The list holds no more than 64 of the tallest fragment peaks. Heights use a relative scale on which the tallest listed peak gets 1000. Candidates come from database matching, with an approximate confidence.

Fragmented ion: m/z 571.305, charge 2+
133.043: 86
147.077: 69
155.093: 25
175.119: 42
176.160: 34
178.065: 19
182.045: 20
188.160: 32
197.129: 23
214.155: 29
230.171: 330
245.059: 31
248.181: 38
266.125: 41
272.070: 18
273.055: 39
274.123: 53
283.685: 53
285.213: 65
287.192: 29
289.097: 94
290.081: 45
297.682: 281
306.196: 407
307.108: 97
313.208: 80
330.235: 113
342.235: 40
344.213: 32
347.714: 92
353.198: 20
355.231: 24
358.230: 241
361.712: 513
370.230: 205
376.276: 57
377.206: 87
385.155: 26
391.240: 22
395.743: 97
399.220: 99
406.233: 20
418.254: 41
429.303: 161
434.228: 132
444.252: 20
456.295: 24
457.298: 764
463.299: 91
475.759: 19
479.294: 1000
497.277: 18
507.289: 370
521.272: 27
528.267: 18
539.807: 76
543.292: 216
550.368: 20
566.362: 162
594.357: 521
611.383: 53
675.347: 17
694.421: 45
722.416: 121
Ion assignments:
mz,ion
147.077,y1 +Q
307.108,y2 +C(+57.02)
287.192,b1 +(+229.16)-G
358.230,b2 +A
457.298,b3 +V
594.357,b4 +H
297.682,b4++
722.416,b5 +Q
361.712,b5++
418.254,b6++ +L
289.097,y2-H2O
290.081,y2-NH3
353.198,b5-NH3++
330.235,a2
429.303,a3
566.362,a4
694.421,a5
133.043,Imm-C(cam)
230.171,intact tag
Sequence: (+229.16)-GAVHQLC(+57.02)Q
How sure: 99%
Could also be: -
Modifications: a TMT 6/10/11-plex tag on the N-terminus and carbamidomethylation on C7
Formula: C45[13C]4H81N14[15N]O14S
Theoretical neutral mass: 1140.5913 Da
Intensity explained: 49%
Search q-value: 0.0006
From protein: Dihydropteridine reductase (Qdpr, Q8BVI4)
Residues: 152-159
Measured neutral mass: 1140.595 Da
Stretches of unproven order: none

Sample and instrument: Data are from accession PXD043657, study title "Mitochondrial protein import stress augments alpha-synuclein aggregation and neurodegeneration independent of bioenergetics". Sample: Mus musculus. Recorded for this sample: material: spinal cord, Triton X-100 insoluble fraction; extract: 0.5% Triton X-100 insoluble fraction. The peptides come from proteins digested with trypsin. Instrument used: Orbitrap Fusion Lumos.